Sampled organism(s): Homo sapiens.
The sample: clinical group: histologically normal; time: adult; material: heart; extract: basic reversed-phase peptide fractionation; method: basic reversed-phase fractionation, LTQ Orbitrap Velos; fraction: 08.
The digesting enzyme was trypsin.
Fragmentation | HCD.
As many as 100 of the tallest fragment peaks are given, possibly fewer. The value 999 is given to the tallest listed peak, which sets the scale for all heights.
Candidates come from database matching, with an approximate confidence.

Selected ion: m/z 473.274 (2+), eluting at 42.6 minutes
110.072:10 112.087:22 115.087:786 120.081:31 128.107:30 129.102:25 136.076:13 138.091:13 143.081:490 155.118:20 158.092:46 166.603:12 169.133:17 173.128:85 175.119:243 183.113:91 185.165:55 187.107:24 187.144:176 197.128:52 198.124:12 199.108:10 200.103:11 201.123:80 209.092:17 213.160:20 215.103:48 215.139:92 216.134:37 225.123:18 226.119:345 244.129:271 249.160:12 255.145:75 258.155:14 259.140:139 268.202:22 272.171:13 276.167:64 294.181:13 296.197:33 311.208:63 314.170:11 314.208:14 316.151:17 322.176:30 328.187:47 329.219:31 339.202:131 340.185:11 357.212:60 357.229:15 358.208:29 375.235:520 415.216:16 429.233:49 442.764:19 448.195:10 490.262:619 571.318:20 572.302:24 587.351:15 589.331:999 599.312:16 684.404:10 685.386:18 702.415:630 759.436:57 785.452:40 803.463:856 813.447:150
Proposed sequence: (carb)-VTLVDVTR
Probability: 99%
Modifications: carbamylation on the N-terminus
Formula: C40H72N12O14
Cleavages seen: 7 of 7
Taxon: Homo sapiens
What each peak is: y1 175.119, y2 276.167, y3 375.235, y4 490.262, y5 589.331, y6 702.415, y7 803.463, b1 143.081, b2 244.129, b3 357.212, y1-NH3 158.092, y2-H2O 258.155, y2-NH3 259.140, y3-NH3 358.208, y5-NH3 572.302, y6-H2O 684.404, y6-NH3 685.386, y7-H2O 785.452, b2-H2O 226.119, b3-H2O 339.202, a1 115.087, a2 216.134, a3 329.219, internal-VT-CO 173.128, internal-VT-H2O 183.113, internal-LV-CO 185.165, internal-VD-CO 187.107, internal-TL-CO 187.144, internal-TL-H2O 197.128, internal-VT 201.123, internal-LV 213.160, internal-VD 215.103, internal-TL 215.139, internal-TLV-H2O 296.197, internal-VDV 314.170, internal-TLV 314.208, internal-DVT 316.151, internal-LVD 328.187, internal-VDVT 415.216, internal-TLVD 429.233, immonium R-NH3 112.087